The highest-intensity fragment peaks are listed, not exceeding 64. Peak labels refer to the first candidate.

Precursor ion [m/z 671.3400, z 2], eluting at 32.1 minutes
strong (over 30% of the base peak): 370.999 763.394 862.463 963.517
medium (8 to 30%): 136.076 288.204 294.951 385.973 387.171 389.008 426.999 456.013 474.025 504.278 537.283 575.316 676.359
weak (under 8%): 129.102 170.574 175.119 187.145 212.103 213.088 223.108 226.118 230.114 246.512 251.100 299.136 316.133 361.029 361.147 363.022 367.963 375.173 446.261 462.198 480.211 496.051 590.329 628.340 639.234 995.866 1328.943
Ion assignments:
y7: 763.394
y9: 963.517
y8: 862.463
imm Y: 136.076
y6: 676.359
y4: 504.278
y5: 575.316
y10-H2O++: 537.283
y2: 288.204
b4-H2O: 462.198
y1: 175.119
internal QT: 230.114
b4: 480.211
b2: 251.100
a2: 223.108
b3-H2O: 361.147
internal QT-H2O: 212.103
Top candidate: YSQTVSTASELR (almost certain, 99%)
Modifications: none
Formula: C56H92N16O22
Theoretical neutral mass: 1340.6572 Da
Intensity explained: 53%
Backbone bonds with an ion: 9 of 11
Protein match: Syndetin (VPS50, Q96JG6)
Precursor neutral mass: 1340.665 Da
Order taken from the database: Y1-S2, S9-E10

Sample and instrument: Sample: Homo sapiens. Dissociation method: HCD.